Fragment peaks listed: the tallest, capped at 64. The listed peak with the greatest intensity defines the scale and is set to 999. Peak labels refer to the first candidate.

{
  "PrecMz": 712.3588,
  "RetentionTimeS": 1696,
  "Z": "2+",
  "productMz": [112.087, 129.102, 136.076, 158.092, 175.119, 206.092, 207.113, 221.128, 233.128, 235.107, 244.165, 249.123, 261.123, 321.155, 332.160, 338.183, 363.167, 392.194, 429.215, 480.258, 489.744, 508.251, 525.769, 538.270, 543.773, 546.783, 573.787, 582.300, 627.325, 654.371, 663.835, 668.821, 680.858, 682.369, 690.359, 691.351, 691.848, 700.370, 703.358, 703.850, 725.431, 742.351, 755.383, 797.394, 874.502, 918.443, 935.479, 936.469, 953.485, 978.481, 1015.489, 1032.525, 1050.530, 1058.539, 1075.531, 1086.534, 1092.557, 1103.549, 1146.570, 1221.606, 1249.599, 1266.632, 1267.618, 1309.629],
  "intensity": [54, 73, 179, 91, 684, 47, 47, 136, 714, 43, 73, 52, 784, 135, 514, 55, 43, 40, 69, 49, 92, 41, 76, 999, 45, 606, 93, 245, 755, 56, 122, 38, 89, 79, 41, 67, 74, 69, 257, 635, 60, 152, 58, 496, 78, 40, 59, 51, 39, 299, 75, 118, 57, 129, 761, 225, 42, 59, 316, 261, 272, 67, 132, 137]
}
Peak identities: {"112.09": "immonium R-NH3", "136.08": "immonium Y", "158.09": "y_1-NH3", "175.12": "y_1", "207.11": "int YA-CO", "233.13": "a_2", "235.11": "int YA", "261.12": "b_2", "321.16": "y_2-NH3", "332.16": "b_3", "338.18": "y_2", "363.17": "y_6-NH3^2+", "392.19": "y_3-NH3", "429.22": "b_4", "480.26": "y_4", "489.74": "y_8-NH3^2+", "508.25": "b_9^2+", "538.27": "y_9-NH3^2+", "543.77": "b_10^2+", "546.78": "y_9^2+", "573.79": "y_10-NH3^2+", "582.30": "y_10^2+", "627.33": "y_5", "654.37": "a_6", "663.84": "y_11^2+", "682.37": "b_6", "703.36": "parent-H2O^2+", "703.85": "parent-NH3^2+", "742.35": "y_6", "797.39": "b_7", "978.48": "y_8-NH3", "1015.49": "b_9", "1058.54": "a_10", "1075.53": "y_9-NH3", "1086.53": "b_10", "1092.56": "y_9", "1146.57": "y_10-NH3", "1221.61": "a_11", "1249.60": "b_11", "1309.63": "y_11-NH3"}
Leading candidate: PYAPPRDFAAYR
Posterior probability: 99%
Mods: none | Molecular formula: C67H94N18O17 | Calculated mass: 1422.7044 Da | Mass error: -1.0 ppm | Bond coverage: 10 of 11 | Observed mass: 1422.703 Da | Order not fixed by the main ion series: P5-R6

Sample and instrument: Recorded for this sample: run type: standard. Tandem mass spectra were obtained by HCD. The peptides are synthetic standards.